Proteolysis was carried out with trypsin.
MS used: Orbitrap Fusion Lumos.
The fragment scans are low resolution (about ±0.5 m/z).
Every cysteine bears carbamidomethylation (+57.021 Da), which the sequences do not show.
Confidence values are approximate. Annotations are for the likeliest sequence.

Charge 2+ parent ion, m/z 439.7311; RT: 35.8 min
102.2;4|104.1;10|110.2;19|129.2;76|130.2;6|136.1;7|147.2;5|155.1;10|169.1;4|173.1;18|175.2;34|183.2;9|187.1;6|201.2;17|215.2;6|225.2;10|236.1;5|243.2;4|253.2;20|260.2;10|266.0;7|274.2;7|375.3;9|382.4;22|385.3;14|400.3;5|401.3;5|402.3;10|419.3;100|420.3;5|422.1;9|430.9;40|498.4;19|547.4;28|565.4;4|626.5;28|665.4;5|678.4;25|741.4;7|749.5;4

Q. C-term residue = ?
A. R, that is, arginine.

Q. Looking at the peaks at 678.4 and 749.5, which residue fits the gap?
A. Between the peaks lies a gap of 71.1, matching alanine (A), for which the residue mass is 71.0.

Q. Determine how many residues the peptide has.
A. It has 7 residues.

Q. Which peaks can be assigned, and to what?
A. y1 (175.2), y3 (419.3), y4 (547.4), y4++ (274.2), y5 (678.4), y6 (749.5), y6++ (375.3), b2 (201.2), y3-H2O (401.3), y3-NH3 (402.3), b2-H2O (183.2), a1 (102.2), a2 (173.1), precursor-H2O++ (430.9), M immonium (104.1), y3 13C (420.3)

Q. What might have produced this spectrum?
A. {"EAMKPFR": "99%"}

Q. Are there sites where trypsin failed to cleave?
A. Zero.